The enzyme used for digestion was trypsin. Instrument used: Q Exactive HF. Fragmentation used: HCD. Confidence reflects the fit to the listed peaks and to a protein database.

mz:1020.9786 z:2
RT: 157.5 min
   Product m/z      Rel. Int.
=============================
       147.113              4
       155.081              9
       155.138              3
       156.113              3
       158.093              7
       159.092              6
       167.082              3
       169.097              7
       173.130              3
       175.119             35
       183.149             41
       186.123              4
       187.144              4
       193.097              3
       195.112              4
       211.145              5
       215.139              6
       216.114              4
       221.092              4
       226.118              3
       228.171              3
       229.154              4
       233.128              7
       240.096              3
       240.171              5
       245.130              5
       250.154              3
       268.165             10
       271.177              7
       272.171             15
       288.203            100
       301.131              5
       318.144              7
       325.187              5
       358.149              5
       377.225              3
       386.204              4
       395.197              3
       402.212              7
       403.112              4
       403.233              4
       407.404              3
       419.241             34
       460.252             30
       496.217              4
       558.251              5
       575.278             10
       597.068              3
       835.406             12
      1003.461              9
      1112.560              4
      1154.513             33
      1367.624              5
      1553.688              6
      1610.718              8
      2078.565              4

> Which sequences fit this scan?
1) YGPIGWNVPYGFDDGDLR - 0.99

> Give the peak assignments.
y2+ at 288.20 | PI-CO internal at 183.15 | y1+ at 175.12 | y10+ at 1154.51 | y4+ at 460.25 | y5+ at 575.28 | GPI internal at 268.17 | GP internal at 155.08 | y14+ at 1610.72 | y1-NH3+ at 158.09 | b3+ at 318.14 | y2-NH3+ at 271.18 | W immonium at 159.09 | GWN internal at 358.15 | y12+ at 1367.62 | PI internal at 211.15 | WN internal at 301.13 | y5-NH3+ at 558.25 | GPIG internal at 325.19 | y3+ at 403.23 | b2+ at 221.09 | y3-NH3+ at 386.20 | DDGD internal at 403.11 | a2+ at 193.10

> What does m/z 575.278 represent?
Ion: y5+. m/z: 575.278. Corresponds to the last 5 residues (DGDLR), charge 1+.

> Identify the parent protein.
AAA+ ATPase domain-containing protein (CHLRE_02g107350v5, A0A2K3E2Q0), residues 4441 to 4458.

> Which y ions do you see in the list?
y1, y2, y3, y4, y5, y10, y12 and y14.